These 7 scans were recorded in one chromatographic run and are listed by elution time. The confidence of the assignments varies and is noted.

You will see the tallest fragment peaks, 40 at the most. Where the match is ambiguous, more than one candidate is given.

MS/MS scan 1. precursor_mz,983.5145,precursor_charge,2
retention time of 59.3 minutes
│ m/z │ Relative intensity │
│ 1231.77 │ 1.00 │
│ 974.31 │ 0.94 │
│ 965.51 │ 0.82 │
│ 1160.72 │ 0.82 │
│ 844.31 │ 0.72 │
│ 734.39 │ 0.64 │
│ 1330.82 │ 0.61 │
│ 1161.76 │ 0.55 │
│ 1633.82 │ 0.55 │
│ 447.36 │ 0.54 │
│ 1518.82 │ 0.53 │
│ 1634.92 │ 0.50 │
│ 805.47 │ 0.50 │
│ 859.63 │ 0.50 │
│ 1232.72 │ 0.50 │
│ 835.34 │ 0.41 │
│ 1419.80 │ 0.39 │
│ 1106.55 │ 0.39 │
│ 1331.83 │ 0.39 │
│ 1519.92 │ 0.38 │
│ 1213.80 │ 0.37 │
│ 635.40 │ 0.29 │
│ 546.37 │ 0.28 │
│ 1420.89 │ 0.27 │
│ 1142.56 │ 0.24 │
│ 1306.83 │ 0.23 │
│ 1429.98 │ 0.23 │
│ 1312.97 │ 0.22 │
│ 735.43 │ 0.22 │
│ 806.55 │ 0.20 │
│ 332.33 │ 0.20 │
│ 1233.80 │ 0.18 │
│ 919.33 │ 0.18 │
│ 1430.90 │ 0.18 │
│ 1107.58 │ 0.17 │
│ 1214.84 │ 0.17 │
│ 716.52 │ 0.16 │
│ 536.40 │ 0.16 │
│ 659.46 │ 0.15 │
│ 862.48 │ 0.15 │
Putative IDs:
#1 YDKEVVAGEDSLIVN[+0.9840]GKK as its M+1 isotope, probability 0.90
Molecular formula: C86H141N21O31 | Bond coverage: 11 of 17 | Measured neutral mass: 1965.014 Da (M+1 peak)
Peaks accounted for: 332.33 y3; 447.36 y4; 536.40 b4; 546.37 y5; 635.40 b5; 659.46 y6; 716.52 b6-H2O; 734.39 b6; 735.43 b6 isotope; 805.47 b7; 806.55 b7 isotope; 844.31 y16++; 859.63 y8; 862.48 b8; 974.31 precursor-H2O++; 1106.55 b10; 1107.58 b10 isotope; 1160.72 y11; 1161.76 y11 isotope; 1231.77 y12; 1232.72 y12 isotope; 1306.83 b12; 1330.82 y13; 1331.83 y13 isotope; 1419.80 b13; 1420.89 b13 isotope; 1429.98 y14; 1430.90 y14 isotope; 1518.82 b14; 1519.92 b14 isotope; 1633.82 b15; 1634.92 b15 isotope

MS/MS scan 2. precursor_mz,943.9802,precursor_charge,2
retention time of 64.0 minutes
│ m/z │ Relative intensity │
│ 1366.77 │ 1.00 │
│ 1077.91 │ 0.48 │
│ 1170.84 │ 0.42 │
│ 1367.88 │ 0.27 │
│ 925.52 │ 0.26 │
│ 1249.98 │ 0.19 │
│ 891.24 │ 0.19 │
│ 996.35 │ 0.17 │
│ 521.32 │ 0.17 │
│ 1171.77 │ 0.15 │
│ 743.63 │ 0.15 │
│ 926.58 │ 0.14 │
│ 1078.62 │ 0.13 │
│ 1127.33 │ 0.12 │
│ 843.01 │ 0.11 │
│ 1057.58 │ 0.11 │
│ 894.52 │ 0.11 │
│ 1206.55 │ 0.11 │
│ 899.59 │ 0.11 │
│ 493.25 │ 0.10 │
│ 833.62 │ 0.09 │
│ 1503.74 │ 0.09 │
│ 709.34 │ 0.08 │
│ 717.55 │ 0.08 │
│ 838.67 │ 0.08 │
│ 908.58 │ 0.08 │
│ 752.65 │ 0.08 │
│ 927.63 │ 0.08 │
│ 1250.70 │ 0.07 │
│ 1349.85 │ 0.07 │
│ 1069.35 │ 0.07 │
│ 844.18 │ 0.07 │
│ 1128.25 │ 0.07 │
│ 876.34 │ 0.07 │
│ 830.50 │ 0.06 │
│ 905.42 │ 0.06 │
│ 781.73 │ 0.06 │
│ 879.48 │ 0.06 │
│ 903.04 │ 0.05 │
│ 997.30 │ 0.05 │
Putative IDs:
#1 ALQAHPVLNSFYQNER, probability 0.90
Molecular formula: C84H127N25O25 | Bond coverage: 6 of 15 | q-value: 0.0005 | Measured neutral mass: 1885.946 Da
Peaks accounted for: 493.25 a5; 521.32 b5; 709.34 y5; 717.55 b7; 743.63 y12-H2O++; 752.65 y12++; 830.50 b8; 843.01 y14-H2O++; 899.59 y15-H2O++; 908.58 y15++; 925.52 y7-H2O; 1057.58 y8; 1170.84 y9; 1171.77 y9 isotope; 1349.85 y11-NH3; 1366.77 y11; 1367.88 y11 isotope; 1503.74 y12

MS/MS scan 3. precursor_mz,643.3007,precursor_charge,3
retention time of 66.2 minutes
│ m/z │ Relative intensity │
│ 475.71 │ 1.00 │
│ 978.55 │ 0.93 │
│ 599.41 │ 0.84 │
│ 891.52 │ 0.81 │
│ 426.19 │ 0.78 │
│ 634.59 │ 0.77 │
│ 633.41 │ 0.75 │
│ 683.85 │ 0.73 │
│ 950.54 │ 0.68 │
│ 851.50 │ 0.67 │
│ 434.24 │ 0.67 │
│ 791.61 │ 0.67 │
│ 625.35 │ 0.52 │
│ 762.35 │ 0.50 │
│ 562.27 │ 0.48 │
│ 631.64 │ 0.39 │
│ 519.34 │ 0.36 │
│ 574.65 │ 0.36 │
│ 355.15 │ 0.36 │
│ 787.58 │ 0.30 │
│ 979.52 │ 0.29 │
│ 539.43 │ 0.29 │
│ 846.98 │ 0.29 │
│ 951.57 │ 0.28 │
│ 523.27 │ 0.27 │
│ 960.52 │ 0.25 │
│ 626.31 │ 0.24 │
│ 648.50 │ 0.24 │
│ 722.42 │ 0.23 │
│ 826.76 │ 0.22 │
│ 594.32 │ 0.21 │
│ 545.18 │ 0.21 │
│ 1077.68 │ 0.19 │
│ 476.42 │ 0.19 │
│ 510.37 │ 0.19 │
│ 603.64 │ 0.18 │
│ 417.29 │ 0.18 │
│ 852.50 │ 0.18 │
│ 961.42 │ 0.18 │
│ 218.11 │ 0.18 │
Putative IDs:
#1 [+26.0157]-QAEPAAQEVSEEAQSEAK, probability 0.90
Bond coverage: 13 of 17 | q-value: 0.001 | Measured neutral mass: 1926.880 Da
Peaks accounted for: 218.11 y2; 355.15 b3; 417.29 y4-NH3; 434.24 y4; 475.71 b9++; 510.37 b10-H2O++; 519.34 b10++; 523.27 b5; 539.43 y10++; 545.18 y5-NH3; 562.27 y5; 594.32 b6; 603.64 y11++; 633.41 y6; 648.50 b12++; 683.85 b13++; 722.42 b7; 762.35 y7; 787.58 y15++; 791.61 b15++; 846.98 b16-H2O++; 851.50 b8; 852.50 b8 isotope; 891.52 y8 or b17++; 950.54 b9; 951.57 b9 isotope; 978.55 y9; 979.52 y9 isotope; 1077.68 y10

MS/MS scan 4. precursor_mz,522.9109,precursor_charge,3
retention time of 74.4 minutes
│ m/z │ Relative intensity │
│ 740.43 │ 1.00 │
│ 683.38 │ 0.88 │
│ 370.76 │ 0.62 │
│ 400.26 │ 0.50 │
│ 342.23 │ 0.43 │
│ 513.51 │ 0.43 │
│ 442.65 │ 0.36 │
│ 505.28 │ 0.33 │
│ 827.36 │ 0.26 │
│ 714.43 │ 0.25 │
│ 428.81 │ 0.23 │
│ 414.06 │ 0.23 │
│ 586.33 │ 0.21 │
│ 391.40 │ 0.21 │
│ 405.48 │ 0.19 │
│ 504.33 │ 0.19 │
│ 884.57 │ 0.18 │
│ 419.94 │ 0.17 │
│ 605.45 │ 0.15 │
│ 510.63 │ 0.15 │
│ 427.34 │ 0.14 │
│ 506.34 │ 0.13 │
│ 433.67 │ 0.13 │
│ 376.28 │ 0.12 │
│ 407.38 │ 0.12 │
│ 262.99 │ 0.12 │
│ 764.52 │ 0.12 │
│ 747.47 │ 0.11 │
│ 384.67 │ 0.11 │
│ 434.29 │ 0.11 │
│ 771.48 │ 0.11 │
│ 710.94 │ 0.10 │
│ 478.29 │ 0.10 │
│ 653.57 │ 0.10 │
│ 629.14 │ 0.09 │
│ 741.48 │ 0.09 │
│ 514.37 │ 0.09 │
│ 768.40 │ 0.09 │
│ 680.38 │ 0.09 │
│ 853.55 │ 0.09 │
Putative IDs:
#1 AFHN[+0.9840]DQLGPFYEK, probability 0.50
#2 AFHNDQ[+0.9840]LGPFYEK, probability 0.25
#3 something else, probability 0.25
These differ only in where the modification sits.
Measured neutral mass: 1565.711 Da
Peaks accounted for (first sequence): 342.23 y5++; 370.76 y6++; 405.48 b7-H2O++; 427.34 y7++; 442.65 b8++; 586.33 y4 or b5; 683.38 y5; 710.94 b12++; 714.43 b6; 740.43 y6; 741.48 y6 isotope; 827.36 b7; 853.55 y7; 884.57 b8

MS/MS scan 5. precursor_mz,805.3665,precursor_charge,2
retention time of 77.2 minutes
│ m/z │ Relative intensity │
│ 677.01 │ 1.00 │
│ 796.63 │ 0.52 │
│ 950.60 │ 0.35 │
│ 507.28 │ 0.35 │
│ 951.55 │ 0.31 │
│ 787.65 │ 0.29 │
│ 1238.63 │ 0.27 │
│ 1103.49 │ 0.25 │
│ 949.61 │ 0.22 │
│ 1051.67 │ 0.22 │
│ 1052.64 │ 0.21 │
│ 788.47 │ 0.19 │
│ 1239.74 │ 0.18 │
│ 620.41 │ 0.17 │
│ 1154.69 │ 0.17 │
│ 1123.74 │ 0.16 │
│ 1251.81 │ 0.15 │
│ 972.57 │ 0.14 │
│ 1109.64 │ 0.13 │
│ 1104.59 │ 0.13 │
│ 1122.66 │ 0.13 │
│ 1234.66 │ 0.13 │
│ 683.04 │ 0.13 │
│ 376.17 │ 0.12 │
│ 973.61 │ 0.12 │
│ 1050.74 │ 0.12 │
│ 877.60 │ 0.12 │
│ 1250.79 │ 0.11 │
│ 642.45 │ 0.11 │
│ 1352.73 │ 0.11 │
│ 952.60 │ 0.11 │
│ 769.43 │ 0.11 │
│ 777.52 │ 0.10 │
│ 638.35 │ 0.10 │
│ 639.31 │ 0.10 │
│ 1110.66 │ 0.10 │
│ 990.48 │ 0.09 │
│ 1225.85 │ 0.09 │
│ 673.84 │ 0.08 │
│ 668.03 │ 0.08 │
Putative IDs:
#1 [+57.0215]-SNIEC[+57.0215]DTLIMDNK, probability 0.65
#2 something else, probability 0.35
Measured neutral mass: 1608.718 Da
Peaks accounted for: 376.17 y3; 507.28 y4; 620.41 y5; 796.63 precursor-H2O++; 949.61 y8; 972.57 b8-H2O; 990.48 b8; 1103.49 b9; 1104.59 b9 isotope; 1109.64 y9; 1110.66 y9 isotope; 1234.66 b10; 1238.63 y10; 1239.74 y10 isotope

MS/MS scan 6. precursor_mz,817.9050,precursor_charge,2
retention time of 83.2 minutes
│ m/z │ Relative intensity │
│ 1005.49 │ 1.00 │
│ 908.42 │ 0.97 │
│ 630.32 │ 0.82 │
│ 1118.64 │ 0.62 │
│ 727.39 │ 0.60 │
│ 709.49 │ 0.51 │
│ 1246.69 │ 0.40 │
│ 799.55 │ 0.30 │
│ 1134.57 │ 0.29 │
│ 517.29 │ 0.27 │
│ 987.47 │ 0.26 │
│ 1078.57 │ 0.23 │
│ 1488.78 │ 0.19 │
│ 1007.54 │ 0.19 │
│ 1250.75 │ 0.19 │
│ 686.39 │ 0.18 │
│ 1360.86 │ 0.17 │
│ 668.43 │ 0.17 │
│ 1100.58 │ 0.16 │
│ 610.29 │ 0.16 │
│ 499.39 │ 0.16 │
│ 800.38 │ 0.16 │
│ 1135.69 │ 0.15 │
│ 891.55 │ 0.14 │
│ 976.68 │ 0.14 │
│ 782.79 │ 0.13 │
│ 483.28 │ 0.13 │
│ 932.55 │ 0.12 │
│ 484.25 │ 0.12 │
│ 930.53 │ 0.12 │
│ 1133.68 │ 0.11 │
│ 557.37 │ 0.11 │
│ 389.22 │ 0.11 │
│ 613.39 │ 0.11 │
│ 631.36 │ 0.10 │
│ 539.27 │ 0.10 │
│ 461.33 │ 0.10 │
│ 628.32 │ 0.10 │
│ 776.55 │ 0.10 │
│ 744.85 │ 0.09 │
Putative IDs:
#1 IATVGDAVN[+0.9840]YIQNQQ, probability 0.98
Molecular formula: C70H111N19O26 | Bond coverage: 9 of 14 | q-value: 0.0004 | Measured neutral mass: 1633.795 Da
Peaks accounted for: 389.22 y3; 517.29 y4; 539.27 b6-H2O; 557.37 b6; 610.29 b7-H2O; 613.39 y5-NH3; 628.32 b7; 630.32 y5; 631.36 y5 isotope; 709.49 b8-H2O; 727.39 b8; 908.42 y7; 987.47 b10-H2O; 1005.49 b10; 1007.54 y8; 1078.57 y9; 1100.58 b11-H2O; 1118.64 b11; 1246.69 b12; 1250.75 y11; 1360.86 b13; 1488.78 b14

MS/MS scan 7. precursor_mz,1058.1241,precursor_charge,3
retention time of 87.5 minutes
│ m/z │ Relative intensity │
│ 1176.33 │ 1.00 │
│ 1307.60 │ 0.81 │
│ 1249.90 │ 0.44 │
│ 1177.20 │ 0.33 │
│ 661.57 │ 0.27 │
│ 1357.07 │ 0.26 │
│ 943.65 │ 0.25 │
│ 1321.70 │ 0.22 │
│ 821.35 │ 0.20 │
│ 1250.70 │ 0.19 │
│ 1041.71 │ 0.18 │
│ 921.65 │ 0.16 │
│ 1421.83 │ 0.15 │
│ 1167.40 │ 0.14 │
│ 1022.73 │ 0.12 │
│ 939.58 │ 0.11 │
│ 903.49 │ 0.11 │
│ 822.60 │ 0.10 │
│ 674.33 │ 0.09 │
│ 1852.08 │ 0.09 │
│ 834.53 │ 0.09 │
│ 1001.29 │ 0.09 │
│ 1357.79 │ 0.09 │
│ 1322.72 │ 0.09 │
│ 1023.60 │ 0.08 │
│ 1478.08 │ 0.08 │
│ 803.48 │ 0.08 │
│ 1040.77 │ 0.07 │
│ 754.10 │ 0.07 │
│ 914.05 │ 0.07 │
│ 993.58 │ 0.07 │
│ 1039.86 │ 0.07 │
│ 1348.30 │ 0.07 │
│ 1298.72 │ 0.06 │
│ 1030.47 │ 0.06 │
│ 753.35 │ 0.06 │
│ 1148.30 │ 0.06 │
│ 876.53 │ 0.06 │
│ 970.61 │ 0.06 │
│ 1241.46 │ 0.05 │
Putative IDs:
#1 LGC[+57.0215]EVDFPEGQIC[+57.0215]C[+57.0215]GQ[+0.9840]PAYNSGYVHDAK, probability 0.40
#2 LGC[+57.0215]EVDFPEGQIC[+57.0215]C[+57.0215]GQPAYN[+0.9840]SGYVHDAK, probability 0.35
#3 LGC[+57.0215]EVDFPEGQ[+0.9840]IC[+57.0215]C[+57.0215]GQPAYNSGYVHDAK, probability 0.10
#4 something else, probability 0.15
These differ only in where the modification sits.
Measured neutral mass: 3171.350 Da
Peaks accounted for (first sequence): 661.57 y12++; 674.33 b6; 753.35 b13++; 803.48 b7-H2O; 821.35 b7; 834.53 y15++; 876.53 y8; 1176.33 y21++; 1249.90 y22++; 1298.72 y23-H2O++; 1307.60 y23++; 1321.70 y12; 1322.72 y12 isotope; 1348.30 y24-H2O++; 1357.07 y24++; 1421.83 y25++; 1478.08 b26++

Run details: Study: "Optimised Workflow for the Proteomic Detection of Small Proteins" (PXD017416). Biological source: Bacillus subtilis subsp. subtilis str. 168. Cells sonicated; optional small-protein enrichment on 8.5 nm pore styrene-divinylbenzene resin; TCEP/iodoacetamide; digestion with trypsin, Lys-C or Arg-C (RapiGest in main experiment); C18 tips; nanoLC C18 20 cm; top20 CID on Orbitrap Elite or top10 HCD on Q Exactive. Sample details: strain: 168 trp+; material: cells; extract: trypsin digest; method: LTQ Orbitrap Elite, CID. The protein sample was treated with trypsin for digestion. Spectra were acquired by CID fragmentation. Fragment m/z values are accurate only to about 0.5.